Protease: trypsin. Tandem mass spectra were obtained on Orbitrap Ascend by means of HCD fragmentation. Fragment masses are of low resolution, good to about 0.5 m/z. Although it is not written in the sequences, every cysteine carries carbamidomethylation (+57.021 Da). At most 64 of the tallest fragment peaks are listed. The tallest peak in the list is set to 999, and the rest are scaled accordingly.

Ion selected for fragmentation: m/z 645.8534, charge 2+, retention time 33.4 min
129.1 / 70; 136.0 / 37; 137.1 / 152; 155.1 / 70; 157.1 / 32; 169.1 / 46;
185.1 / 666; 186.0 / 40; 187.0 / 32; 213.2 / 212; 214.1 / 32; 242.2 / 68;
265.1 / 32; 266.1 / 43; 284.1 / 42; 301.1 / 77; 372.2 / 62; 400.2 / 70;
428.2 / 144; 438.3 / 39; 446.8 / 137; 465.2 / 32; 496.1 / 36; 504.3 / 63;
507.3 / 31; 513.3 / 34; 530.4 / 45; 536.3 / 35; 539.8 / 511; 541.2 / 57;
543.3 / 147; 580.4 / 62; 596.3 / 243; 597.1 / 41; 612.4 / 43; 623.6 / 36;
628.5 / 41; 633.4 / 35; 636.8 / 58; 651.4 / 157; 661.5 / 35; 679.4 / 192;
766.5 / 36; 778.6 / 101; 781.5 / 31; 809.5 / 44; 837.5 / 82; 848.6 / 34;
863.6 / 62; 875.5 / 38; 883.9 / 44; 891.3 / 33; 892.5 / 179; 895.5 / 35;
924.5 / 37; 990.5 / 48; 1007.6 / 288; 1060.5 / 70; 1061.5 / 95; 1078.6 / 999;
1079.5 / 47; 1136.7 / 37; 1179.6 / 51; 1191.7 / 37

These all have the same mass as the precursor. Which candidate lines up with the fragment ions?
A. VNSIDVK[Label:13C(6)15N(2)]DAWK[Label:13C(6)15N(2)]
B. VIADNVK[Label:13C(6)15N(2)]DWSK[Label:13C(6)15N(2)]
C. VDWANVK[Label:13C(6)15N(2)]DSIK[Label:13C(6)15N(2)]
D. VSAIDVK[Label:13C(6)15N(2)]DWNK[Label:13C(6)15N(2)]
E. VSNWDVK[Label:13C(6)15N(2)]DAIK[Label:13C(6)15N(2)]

It's B: VIADNVK[Label:13C(6)15N(2)]DWSK[Label:13C(6)15N(2)].

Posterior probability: 99%
Marked peaks:
m/z 137.1: y1-H2O+
m/z 155.1: y1+
m/z 185.1: a2+
m/z 213.2: b2+
m/z 242.2: y2+
m/z 284.1: b3+
m/z 428.2: y3+
m/z 446.8: y7++
m/z 504.3: y8++
m/z 513.3: b5+
m/z 539.8: y9++
m/z 543.3: y4+
m/z 596.3: y10++
m/z 612.4: b6+
m/z 661.5: y5-H2O+
m/z 679.4: y5+
m/z 778.6: y6+
m/z 863.6: b8+
m/z 875.5: y7-NH3+
m/z 892.5: y7+
m/z 990.5: y8-NH3+
m/z 1007.6: y8+
m/z 1060.5: y9-H2O+
m/z 1061.5: y9-NH3+
m/z 1078.6: y9+
m/z 1079.5: y9+ 13C
m/z 1136.7: b10+
m/z 1191.7: y10+